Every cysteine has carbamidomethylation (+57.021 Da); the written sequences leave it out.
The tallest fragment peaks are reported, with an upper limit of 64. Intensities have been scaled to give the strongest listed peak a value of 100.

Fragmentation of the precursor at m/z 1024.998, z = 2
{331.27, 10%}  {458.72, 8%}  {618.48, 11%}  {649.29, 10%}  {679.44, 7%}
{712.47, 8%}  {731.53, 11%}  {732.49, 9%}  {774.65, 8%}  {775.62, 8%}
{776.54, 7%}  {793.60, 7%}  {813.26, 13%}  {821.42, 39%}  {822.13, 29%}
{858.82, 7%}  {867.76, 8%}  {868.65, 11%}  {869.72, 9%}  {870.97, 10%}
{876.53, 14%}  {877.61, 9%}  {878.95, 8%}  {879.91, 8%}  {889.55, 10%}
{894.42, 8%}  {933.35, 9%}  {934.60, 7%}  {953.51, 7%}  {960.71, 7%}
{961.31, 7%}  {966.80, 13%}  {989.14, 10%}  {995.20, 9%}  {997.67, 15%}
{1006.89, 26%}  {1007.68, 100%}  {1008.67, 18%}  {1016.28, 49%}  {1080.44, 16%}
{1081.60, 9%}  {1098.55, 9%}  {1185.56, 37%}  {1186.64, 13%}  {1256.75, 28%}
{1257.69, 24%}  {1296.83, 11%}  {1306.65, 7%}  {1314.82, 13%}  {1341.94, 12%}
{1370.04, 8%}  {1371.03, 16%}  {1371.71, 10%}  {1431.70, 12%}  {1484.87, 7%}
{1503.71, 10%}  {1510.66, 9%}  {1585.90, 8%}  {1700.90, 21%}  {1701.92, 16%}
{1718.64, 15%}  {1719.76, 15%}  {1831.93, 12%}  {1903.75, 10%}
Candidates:
* EYDSLQQSTEHLATDLAK [99%]
Modified residues: none; Formula: C87H137N23O34; Matched intensity: 39%; Protein's organism: Saccharomyces cerevisiae; Precursor neutral mass: 2047.981 Da; Order not shown by the fragments: S4-Q7, A13-D15, A17-K18
Assignments: 331.27 [y3], 618.48 [y6], 712.47 [y13-H2O 2+], 731.53 [y7], 793.60 [b14-H2O 2+], 821.42 [y15 2+], 868.65 [y8], 878.95 [y16 2+], 933.35 [b8-H2O], 934.60 [b8-NH3], 960.71 [y17 2+], 997.67 [y9], 1016.28 [prec-H2O 2+], 1098.55 [y10], 1185.56 [y11], 1186.64 [y11 M+1], 1431.70 [b12], 1484.87 [b13-H2O], 1585.90 [b14-H2O], 1700.90 [b15-H2O], 1701.92 [b15-H2O M+1], 1718.64 [b15], 1719.76 [b15 M+1], 1831.93 [b16]

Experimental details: Organism(s): Saccharomyces cerevisiae. Recorded for this sample: run type: fraction series; material: mother cells; time: one synchronized cell cycle from virgin G1 cells; fraction: 2. Digestion of the proteins employed trypsin. Instrument: LTQ Orbitrap. Low-resolution MS/MS; allow 0.5 m/z on fragment masses.